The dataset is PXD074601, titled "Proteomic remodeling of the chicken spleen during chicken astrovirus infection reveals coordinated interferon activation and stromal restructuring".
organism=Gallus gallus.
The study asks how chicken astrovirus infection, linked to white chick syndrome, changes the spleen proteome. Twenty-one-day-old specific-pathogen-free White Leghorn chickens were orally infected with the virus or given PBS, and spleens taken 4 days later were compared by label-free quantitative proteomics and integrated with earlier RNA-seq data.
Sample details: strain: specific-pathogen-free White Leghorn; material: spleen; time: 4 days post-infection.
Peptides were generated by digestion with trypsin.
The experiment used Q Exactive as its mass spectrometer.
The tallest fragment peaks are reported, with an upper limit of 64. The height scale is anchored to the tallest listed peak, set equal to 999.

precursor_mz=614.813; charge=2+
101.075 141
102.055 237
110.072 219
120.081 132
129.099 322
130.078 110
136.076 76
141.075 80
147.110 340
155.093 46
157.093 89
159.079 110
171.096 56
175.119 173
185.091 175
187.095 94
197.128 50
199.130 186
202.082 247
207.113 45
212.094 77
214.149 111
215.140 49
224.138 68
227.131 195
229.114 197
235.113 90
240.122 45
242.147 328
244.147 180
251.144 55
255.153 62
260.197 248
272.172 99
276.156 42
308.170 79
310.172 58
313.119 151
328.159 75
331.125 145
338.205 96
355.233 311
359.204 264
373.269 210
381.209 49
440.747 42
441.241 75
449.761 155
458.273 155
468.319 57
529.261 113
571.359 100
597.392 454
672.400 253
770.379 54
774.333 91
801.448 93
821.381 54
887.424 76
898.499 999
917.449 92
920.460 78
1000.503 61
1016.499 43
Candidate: NSEPETIVPSR
Posterior probability: 99%
Modifications: none
Chemical formula: C51H85N15O20
Monoisotopic mass: 1227.6095 Da
Share of listed intensity explained: 29%
Backbone bonds with an ion: 8 of 10
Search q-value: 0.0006
Precursor neutral mass: 1227.611 Da
Stretches of unproven order: N1-S2, P9-S10
Ions assigned: y8 = 898.499 | y3 = 359.204 | y6 = 672.400 | b2 = 202.082 | imm E = 102.055 | y1 = 175.119 | y4 = 458.273 | b3 = 331.125 | y5 = 571.359 | y7 = 801.448 | y8-H2O++ = 440.747